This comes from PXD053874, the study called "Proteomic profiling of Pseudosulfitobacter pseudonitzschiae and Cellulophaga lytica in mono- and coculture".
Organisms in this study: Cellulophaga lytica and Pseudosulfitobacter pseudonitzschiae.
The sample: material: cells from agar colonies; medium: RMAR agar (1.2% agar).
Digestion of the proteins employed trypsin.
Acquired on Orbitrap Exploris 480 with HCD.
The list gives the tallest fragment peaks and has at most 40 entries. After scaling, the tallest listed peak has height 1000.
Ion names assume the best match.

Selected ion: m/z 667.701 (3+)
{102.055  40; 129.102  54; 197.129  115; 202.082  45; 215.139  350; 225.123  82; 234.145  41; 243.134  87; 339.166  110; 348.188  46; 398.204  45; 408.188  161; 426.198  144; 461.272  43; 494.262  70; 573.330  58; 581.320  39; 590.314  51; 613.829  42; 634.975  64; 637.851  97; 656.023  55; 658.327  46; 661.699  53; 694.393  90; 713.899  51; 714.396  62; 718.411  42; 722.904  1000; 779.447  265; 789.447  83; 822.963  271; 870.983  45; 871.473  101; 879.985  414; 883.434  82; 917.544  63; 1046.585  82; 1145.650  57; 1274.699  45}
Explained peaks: 102.055 is a1 | 129.102 is y1-H2O | 202.082 is internal NS | 215.139 is a2 | 225.123 is b2-H2O | 234.145 is y2 | 243.134 is b2 | 339.166 is b3-H2O | 348.188 is y3 | 426.198 is b4-H2O | 461.272 is y4 | 573.330 is y10++ | 590.314 is y5 | 637.851 is y11++ | 661.699 is precursor-H2O+++ | 694.393 is y12++ | 713.899 is y13-H2O++ | 714.396 is y13-NH3++ | 718.411 is y6 | 722.904 is y13++ | 779.447 is y14++ | 789.447 is y7 | 822.963 is y15++ | 870.983 is y16-H2O++ | 871.473 is y16-NH3++ | 879.985 is y16++ | 917.544 is y8 | 1046.585 is y9 | 1145.650 is y10 | 1274.699 is y11
Peptide candidates: {"ELNSIGLEVEKAKELNSK": 0.99}
Molecular formula: C86H149N23O31; Calculated monoisotopic mass: 2000.0790 Da; Explained intensity: 85%; Bond coverage: 15 of 17; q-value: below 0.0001; From protein: Ferritin Dps family protein (Celly_2509, F0RI45)